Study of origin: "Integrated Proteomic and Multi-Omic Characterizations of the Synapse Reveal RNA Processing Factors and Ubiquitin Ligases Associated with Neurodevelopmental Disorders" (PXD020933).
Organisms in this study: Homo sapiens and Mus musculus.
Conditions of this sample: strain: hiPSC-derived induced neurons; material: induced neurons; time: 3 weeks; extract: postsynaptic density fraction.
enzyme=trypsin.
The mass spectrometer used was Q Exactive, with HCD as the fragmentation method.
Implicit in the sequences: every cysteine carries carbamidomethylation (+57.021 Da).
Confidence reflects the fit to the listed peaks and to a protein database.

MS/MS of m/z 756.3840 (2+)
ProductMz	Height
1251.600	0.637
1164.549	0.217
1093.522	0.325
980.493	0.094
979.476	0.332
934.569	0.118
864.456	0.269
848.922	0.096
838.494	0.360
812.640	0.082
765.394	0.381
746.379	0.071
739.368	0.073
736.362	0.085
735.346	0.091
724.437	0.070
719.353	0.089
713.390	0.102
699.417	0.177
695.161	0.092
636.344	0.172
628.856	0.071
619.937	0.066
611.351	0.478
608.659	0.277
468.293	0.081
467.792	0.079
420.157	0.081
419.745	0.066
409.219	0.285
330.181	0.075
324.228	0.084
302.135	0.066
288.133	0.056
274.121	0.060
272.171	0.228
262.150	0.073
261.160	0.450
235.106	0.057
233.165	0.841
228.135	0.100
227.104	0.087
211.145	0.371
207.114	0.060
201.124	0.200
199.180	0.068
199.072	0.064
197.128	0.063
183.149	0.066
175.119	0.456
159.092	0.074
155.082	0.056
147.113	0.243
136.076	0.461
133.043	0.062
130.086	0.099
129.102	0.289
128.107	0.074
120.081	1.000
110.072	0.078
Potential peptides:
1. LFSANDVENIFSR 90%
Modified residues: none | Formula: C67H102N18O22 | Explained intensity: 50% | Protein match: Son of sevenless homolog 1 (SOS1, Q07889) | Residues whose order the peaks leave open: L1-F2, N9-I10
Peak annotations: 120.081: imm F; 175.119: y1; 207.114: FS-CO internal; 228.135: NI internal; 233.165: a2; 235.106: FS internal; 261.160: b2; 262.150: y2; 330.181: b3-H2O; 409.219: y3; 636.344: y5; 765.394: y6; 864.456: y7; 979.476: y8; 1093.522: y9; 1164.549: y10; 1251.600: y11